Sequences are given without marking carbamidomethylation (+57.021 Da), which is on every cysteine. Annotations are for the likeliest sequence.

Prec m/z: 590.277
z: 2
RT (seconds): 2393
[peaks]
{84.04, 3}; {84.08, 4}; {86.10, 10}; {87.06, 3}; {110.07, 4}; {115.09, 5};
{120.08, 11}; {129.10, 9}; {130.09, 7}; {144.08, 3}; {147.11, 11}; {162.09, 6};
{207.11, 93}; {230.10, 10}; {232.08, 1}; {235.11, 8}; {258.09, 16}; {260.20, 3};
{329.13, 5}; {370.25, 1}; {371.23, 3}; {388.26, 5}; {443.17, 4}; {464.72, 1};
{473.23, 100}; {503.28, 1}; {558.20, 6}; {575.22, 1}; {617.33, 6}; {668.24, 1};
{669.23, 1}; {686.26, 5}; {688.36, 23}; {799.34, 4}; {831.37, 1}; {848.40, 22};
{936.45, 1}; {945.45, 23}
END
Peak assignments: 84.04 imm(Q-NH3), 84.08 imm(K-NH3), 86.10 imm(L/I), 87.06 imm(N), 120.08 imm(F), 129.10 y1-H2O, 130.09 y1-NH3, 147.11 y1, 207.11 a2, 230.10 internal PC-CO, 232.08 internal CA, 235.11 b2, 258.09 internal PC, 260.20 y2, 329.13 internal PCA, 370.25 y3-H2O, 371.23 y3-NH3, 388.26 y3, 443.17 internal PCAN, 464.72 y8-NH3++, 473.23 y8++, 503.28 y4, 558.20 internal PCAND, 617.33 y5, 686.26 internal PCANDQ, 688.36 y6, 831.37 y7-NH3, 848.40 y7, 945.45 y8
Rank 1: SFPCANDQIK
Confidence: secure
Calculated monoisotopic mass: 1178.5390 Da | Matched intensity: 94% | Backbone bonds with an ion: 8 of 9 | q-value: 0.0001 | Precursor neutral mass: 1178.539 Da

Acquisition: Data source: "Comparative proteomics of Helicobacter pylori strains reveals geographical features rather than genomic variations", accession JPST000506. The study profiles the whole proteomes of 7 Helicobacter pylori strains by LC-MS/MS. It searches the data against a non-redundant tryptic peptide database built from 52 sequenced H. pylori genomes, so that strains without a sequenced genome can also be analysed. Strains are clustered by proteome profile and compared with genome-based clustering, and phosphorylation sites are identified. Recorded for this sample: organism: Helicobacter pylori. Enzymatic digestion was performed using trypsin.